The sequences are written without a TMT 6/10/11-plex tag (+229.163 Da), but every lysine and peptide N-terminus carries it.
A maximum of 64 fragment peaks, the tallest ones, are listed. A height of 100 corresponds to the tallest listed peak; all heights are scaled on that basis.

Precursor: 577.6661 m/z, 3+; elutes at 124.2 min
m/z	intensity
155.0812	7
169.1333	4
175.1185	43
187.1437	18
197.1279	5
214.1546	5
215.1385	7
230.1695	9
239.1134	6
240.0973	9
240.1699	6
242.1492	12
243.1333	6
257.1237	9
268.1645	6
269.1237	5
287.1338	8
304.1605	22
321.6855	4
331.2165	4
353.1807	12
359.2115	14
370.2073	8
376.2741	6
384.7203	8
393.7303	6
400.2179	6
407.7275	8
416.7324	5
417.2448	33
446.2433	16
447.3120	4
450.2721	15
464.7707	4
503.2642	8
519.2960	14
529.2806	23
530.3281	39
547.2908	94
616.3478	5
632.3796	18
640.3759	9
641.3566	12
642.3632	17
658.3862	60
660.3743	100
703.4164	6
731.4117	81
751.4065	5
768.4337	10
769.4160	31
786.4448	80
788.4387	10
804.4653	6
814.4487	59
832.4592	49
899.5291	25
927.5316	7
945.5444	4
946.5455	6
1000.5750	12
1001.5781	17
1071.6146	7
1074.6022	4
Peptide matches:
* ESTLATLQQLLER, 0.99
Calculated monoisotopic mass: 1729.9777 Da
Mass error: -0.7 ppm
Share of listed intensity explained: 88%
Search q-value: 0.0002
From protein: Holocarboxylase synthetase, isoform C (Hcs, A0A0B4LGM5)
Location: 468-480
Observed mass: 1729.976 Da
Residues the ladder does not order: none
Peak annotations: {"175.1185": "y1+", "304.1605": "y2+", "417.2448": "y3+", "530.3281": "y4+", "658.3862": "y5+", "786.4448": "y6+", "393.7303": "y6++", "899.5291": "y7+", "450.2721": "y7++", "1000.5750": "y8+", "1071.6146": "y9+", "359.2115": "b1+", "446.2433": "b2+", "547.2908": "b3+", "660.3743": "b4+", "731.4117": "b5+", "832.4592": "b6+", "945.5444": "b7+", "287.1338": "y2-NH3+", "400.2179": "y3-NH3+", "640.3759": "y5-H2O+", "641.3566": "y5-NH3+", "768.4337": "y6-H2O+", "769.4160": "y6-NH3+", "384.7203": "y6-H2O++", "529.2806": "b3-H2O+", "642.3632": "b4-H2O+", "814.4487": "b6-H2O+", "927.5316": "b7-H2O+", "331.2165": "a1+", "519.2960": "a3+", "632.3796": "a4+", "703.4164": "a5+", "804.4653": "a6+", "187.1437": "internal TL-CO", "197.1279": "internal TL-H2O", "214.1546": "internal LQ-CO", "215.1385": "internal TL", "242.1492": "internal LQ", "243.1333": "internal LE", "257.1237": "internal QQ", "370.2073": "internal LQQ", "230.1695": "intact tag"}

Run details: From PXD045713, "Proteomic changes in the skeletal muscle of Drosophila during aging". Organism of origin: Drosophila melanogaster. The sample: run type: fraction series; strain: w1118; material: thorax (skeletal muscle), male; mixed conditions: age 1 week and 8 weeks; fraction: 1. Proteins were proteolysed with trypsin. The mass spectrometer used was Orbitrap Fusion, with HCD as the fragmentation method.